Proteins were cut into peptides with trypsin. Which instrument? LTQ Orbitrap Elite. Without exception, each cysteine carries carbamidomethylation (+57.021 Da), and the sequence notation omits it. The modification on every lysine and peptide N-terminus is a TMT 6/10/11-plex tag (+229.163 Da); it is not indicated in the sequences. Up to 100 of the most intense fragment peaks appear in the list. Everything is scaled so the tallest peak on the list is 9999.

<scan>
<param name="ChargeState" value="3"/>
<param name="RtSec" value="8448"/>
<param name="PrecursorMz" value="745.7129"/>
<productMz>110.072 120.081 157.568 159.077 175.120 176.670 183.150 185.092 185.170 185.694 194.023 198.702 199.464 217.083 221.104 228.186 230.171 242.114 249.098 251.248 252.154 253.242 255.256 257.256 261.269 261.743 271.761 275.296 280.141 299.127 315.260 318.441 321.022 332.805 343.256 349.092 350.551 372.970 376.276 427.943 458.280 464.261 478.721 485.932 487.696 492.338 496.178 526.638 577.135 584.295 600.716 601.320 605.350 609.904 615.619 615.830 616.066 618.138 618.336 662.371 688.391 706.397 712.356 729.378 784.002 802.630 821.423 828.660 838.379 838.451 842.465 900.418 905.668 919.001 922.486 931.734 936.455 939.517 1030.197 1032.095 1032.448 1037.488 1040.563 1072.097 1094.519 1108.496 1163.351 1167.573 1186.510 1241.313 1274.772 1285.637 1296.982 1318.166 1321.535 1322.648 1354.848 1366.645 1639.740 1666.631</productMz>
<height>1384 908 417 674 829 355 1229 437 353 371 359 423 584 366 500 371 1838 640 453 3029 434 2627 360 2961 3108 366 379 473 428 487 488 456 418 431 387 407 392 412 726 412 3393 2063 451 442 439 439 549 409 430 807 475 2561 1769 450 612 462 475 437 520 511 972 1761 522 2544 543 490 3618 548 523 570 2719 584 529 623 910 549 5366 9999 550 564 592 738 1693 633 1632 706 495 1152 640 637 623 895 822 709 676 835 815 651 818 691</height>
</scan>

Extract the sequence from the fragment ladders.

Precursor (3+) at m/z 745.7129: neutral mass 2234.117 Da.

y ions: C-terminus first, starting mass water plus a proton (19.018):
y1 175.120: +156.102 = R
y? 464.261: +289.141 = a gap, left open
y? 601.320: +137.059 = H
y? 729.378: +128.058 = Q
y? 842.465: +113.087 = L/I
y? 939.517: +97.052 = P
y? 1040.563: +101.046 = T
Step from the last y ion to MH+: 1194.56 = a gap, left open

Series: b; read from: N-terminus; start: a proton (1.007):
b1 343.256: +342.249 = L/I with the terminal +229.16
b2 458.280: +115.024 = D
b3 605.350: +147.070 = F
b4 706.397: +101.047 = T
b5 821.423: +115.026 = D
b6 936.455: +115.032 = D
b7 1037.488: +101.033 = T
b8 1094.519: +57.031 = G

b 1094.519 plus y 1040.563 differs from the neutral mass plus two protons by 101.05 = T

These steps get as far as LDFTDDTGTTPLQH[289.141 Da]R, leaving the gaps open. L = Leu or Ile.

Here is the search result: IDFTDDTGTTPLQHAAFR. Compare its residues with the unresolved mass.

The gap of 289.141 is AAF, calculated 289.143.
The whole peptide comes to 2234.117 Da, against 2234.117 measured.

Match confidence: very high, 99%
Fragment ions: 175.120 y1; 464.261 y4; 601.320 y5; 729.378 y6; 842.465 y7; 939.517 y8; 1040.563 y9; 343.256 b1; 458.280 b2; 605.350 b3; 706.397 b4; 821.423 b5; 936.455 b6; 1037.488 b7; 1094.519 b8; 584.295 y5-NH3; 712.356 y6-NH3; 922.486 y8-NH3; 688.391 b4-H2O; 315.260 a1; 159.077 int(TG); 217.083 int(TD); 280.141 int(HAA); 618.336 int(PLQHAA); 110.072 imm. H; 120.081 imm. F; 230.171 intact tag